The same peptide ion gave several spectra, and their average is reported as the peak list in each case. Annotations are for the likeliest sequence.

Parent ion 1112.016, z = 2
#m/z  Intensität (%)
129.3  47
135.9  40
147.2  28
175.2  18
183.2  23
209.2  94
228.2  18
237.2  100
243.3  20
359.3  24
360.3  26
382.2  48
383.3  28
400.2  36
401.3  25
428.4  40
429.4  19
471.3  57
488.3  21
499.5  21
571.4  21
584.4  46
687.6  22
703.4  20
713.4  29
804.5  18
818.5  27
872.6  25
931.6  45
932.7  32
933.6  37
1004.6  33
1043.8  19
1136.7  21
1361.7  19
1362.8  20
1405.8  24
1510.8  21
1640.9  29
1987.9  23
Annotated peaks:
147.2: y1 +K
359.3: y3 +IV
488.3: y4 +E
687.6: y6 +AQ
818.5: y7 +M
933.6: y8 +D
1004.6: y9 +A
1510.8: y13
1043.8: y18^2
237.2: b2 +HV
400.2: b3 +Y
471.3: b4 +A
584.4: b5 +I
713.4: b6 +E
1405.8: b12
703.4: b12^2
804.5: b14^2 +MA
228.2: y2-H2O
382.2: b3-H2O
209.2: a2
Matches: {"HVYAIEC[+57.0215]SQMADMAQEIVK": "secure, 99%"}
Modifications: carbamidomethylation on C7 | Elemental formula: C94H151N25O31S3

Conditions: The sample is from Zea mays. The data were collected using HCD fragmentation. Fragment m/z values are accurate only to about 0.5.